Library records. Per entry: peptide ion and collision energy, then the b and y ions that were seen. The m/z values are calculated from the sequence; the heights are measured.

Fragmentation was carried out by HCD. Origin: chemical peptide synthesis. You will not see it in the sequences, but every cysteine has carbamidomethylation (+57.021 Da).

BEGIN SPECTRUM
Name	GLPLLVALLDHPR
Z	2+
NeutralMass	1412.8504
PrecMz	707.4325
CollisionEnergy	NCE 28
m/z, intensidade, atribuição
622.380, 999, y11^2+
821.463, 330, y7
920.531, 320, y8
494.334, 180, b5
750.426, 150, y6
1033.615, 140, y9
637.342, 130, y5
409.231, 120, y3
524.258, 100, y4
272.172, 90, y2
381.250, 90, b4
593.402, 90, b6
268.166, 80, b3
664.439, 70, b7
1146.699, 70, y10
777.523, 60, b8
517.311, 50, y9^2+
1243.752, 50, y11
1142.693, 40, b11
573.853, 30, y10^2+
175.119, 20, y1
890.607, 20, b9
171.113, 10, b2
1005.634, 10, b10
END SPECTRUM

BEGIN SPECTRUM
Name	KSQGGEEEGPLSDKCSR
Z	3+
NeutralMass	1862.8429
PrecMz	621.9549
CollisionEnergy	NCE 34
m/z, intensidade, atribuição
752.336, 999, y6
510.251, 569, y9^2+
902.385, 519, b9
868.381, 490, y16^2+
481.740, 440, y8^2+
550.277, 430, y4
760.836, 350, y14^2+
665.304, 320, y5
865.420, 290, y7
1019.494, 260, y9
962.472, 250, y8
422.182, 240, y3
376.671, 210, y6^2+
716.321, 180, b7
587.278, 150, b6
574.772, 130, y10^2+
824.865, 130, y15^2+
275.642, 120, y4^2+
845.364, 120, b8
732.325, 110, y13^2+
639.293, 90, y11^2+
216.134, 80, b2
423.185, 80, b8^2+
1148.536, 80, y10
175.119, 70, y1
262.151, 70, y2
344.193, 60, b3
333.155, 50, y5^2+
433.213, 50, y7^2+
451.696, 50, b9^2+
500.223, 50, b10^2+
703.814, 40, y12^2+
1112.522, 30, b11
1277.579, 30, y11
358.664, 20, b7^2+
401.214, 20, b4
458.236, 20, b5
556.765, 10, b11^2+
600.281, 10, b12^2+
1314.581, 10, b13
END SPECTRUM

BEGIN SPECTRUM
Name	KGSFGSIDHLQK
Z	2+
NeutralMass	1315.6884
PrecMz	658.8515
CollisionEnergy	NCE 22
m/z, intensidade, atribuição
585.799, 999, b11^2+
594.804, 999, y11^2+
525.314, 500, y4
792.389, 500, b8
END SPECTRUM

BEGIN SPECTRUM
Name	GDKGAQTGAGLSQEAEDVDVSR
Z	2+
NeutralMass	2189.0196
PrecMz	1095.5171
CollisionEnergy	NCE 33
m/z, intensidade, atribuição
1404.660, 999, y13
1532.719, 999, y15
1633.766, 928, y16
1234.555, 809, y11
575.315, 785, y5
361.219, 714, y3
1009.493, 547, y20^2+
890.421, 404, y8
1475.697, 357, y14
1019.464, 309, y9
429.209, 285, b5
557.268, 262, b6
690.342, 262, y6
1615.719, 262, b17
262.151, 238, y2
476.246, 238, y4
658.315, 238, b7
175.119, 214, y1
358.172, 190, b4
1147.523, 190, y10
1347.639, 190, y12
1761.825, 190, y17
819.384, 166, y7
956.480, 166, b11
786.374, 143, b9
1889.884, 143, y19
1067.006, 71, y21^2+
1829.815, 71, b19
END SPECTRUM